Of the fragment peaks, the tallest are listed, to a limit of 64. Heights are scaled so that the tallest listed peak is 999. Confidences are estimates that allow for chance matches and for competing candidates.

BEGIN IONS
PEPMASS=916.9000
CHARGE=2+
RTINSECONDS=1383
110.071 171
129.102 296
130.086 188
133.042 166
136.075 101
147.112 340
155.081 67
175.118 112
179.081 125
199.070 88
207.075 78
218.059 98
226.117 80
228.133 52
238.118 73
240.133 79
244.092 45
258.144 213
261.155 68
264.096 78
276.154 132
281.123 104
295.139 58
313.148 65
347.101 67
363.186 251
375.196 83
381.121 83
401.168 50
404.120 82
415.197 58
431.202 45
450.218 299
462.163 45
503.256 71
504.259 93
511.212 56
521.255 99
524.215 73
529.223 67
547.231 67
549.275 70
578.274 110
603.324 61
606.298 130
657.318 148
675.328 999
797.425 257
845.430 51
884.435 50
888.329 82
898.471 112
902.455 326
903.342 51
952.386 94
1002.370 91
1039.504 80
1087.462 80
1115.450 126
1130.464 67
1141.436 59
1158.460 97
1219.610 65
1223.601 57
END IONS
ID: (+43.01)-YGC(+57.02)EGPSHGGLPGASSEK (confidence 99%)
PTMs: carbamylation on the N-terminus and carbamidomethylation on C3
Monoisotopic mass: 1831.7795 Da
Protein: Nuclear factor NF-kappa-B p100 subunit (NFKB2, Q00653)
Residues: 55-72
Organism: Homo sapiens
Observed mass: 1831.785 Da
Residues the ladder does not order: C3-G5, P6-S7, G10-L11
Ions assigned: [(110.071, "H immonium"), (129.102, "y1-H2O"), (130.086, "y1-NH3"), (133.042, "C(cam) immonium"), (136.075, "Y immonium"), (147.112, "y1"), (155.081, "int GP"), (179.081, "a1"), (207.075, "b1"), (218.059, "int GC(+57.02)"), (226.117, "int PGA"), (228.133, "int GGL"), (258.144, "y2-H2O"), (264.096, "b2"), (276.154, "y2"), (313.148, "int PGAS"), (347.101, "int GC(+57.02)E"), (363.186, "y3"), (404.120, "int GC(+57.02)EG"), (450.218, "y4"), (521.255, "y5"), (529.223, "int PGASSE"), (549.275, "int PSHGGL"), (578.274, "y6"), (657.318, "y7-H2O"), (675.328, "y7"), (845.430, "y9"), (884.435, "y10-H2O"), (902.455, "y10"), (1039.504, "y11"), (1130.464, "a11"), (1158.460, "b11"), (1223.601, "y13")]

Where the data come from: Taxon: Homo sapiens. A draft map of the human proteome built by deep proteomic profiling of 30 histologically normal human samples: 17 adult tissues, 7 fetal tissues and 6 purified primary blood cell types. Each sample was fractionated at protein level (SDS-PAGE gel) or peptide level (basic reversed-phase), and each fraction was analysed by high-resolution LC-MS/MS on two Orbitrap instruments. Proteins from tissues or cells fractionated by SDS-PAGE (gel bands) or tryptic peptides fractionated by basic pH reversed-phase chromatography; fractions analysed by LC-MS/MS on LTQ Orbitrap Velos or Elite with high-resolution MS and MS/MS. Conditions of this sample: clinical group: histologically normal; time: adult; material: CD4+ T cells; extract: basic reversed-phase peptide fractionation; method: basic reversed-phase fractionation, LTQ Orbitrap Velos; fraction: 23. The proteins were cleaved with trypsin. The method of fragmentation was HCD.